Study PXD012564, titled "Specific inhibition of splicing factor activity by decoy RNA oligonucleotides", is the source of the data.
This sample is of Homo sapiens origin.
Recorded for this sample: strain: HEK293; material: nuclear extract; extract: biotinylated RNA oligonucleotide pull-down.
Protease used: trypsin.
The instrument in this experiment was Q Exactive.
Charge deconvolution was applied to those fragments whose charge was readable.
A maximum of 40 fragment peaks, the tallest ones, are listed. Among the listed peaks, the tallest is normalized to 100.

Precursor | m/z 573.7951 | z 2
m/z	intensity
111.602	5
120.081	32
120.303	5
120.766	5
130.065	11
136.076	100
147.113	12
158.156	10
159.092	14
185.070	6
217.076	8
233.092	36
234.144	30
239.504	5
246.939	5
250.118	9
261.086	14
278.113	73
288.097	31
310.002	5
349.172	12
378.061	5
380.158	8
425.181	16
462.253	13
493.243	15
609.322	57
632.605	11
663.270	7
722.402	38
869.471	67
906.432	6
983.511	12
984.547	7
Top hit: YNFLFLDSK [confident, 99%]
Mods: none
Theoretical neutral mass: 1145.5757 Da
Mass error: -0.1 ppm
Explained intensity: 70%
Cleavages seen: 8 of 8
Protein match: DNA dC->dU-editing enzyme APOBEC-3F (APOBEC3F, Q8IUX4)
Taxon: Homo sapiens
Peak labels: 120.081 is immonium F, 136.076 is immonium Y, 147.113 is y1, 234.144 is y2, 250.118 is a2, 261.086 is b2-17, 278.113 is b2, 349.172 is y3, 425.181 is b3, 462.253 is y4, 609.322 is y5, 722.402 is y6, 869.471 is y7, 983.511 is y8